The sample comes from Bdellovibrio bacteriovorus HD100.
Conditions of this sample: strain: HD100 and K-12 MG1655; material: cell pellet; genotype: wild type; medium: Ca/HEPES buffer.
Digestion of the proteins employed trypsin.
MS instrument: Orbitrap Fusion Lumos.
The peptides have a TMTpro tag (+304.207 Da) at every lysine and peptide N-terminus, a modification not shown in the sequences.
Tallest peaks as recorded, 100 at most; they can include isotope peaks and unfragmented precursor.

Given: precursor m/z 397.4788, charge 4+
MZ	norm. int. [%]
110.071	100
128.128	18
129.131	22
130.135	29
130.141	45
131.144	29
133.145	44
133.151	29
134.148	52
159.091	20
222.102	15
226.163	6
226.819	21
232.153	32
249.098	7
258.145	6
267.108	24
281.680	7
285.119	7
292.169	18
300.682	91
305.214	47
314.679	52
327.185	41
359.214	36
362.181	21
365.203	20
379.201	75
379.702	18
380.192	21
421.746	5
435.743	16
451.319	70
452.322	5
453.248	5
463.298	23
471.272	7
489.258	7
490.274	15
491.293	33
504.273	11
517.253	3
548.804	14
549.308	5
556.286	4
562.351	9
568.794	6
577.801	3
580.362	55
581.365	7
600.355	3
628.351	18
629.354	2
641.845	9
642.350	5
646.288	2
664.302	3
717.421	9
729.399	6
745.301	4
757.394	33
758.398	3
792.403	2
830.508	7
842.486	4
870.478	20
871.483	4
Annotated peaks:
mz,ion
451.319,y1 +K
226.163,y1(2+)
580.362,y2 +E
717.421,y3 +H
359.214,y3(2+)
830.508,y4 +L
548.804,y6(2+) +HE
491.293,b1 +W
628.351,b2 +H
314.679,b2(2+)
757.394,b3 +E
379.201,b3(2+)
870.478,b4 +L
435.743,b4(2+)
504.273,b5(2+) +H
568.794,b6(2+) +E
562.351,y2-18
281.680,y2-18(2+)
471.272,y5-18(2+)
463.298,a1
600.355,a2
729.399,a3
842.486,a4
249.098,internal-HE-18
267.108,internal-HE
362.181,internal-HEL-18
380.192,internal-HEL
517.253,internal-HELH
110.071,Imm-H
159.091,Imm-W
305.214,cleaved tag
128.128,reporter
129.131,reporter
130.135,reporter
130.141,reporter
131.144,reporter
133.145,reporter
133.151,reporter
134.148,reporter
379.702,b3(2+) isotope
452.322,y1 isotope
549.308,y6(2+) isotope
581.365,y2 isotope
629.354,b2 isotope
758.398,b3 isotope
871.483,b4 isotope
Potential peptides: {"WHELHEK": 0.99}
PTMs: only the fixed ones
Elemental formula: C61[13C]14H113N15[15N]4O18
Monoisotopic mass: 1585.8862 Da
Bonds covered: 6 of 6
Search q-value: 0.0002
Protein's organism: Bdellovibrio bacteriovorus
Order not fixed by the main ion series: none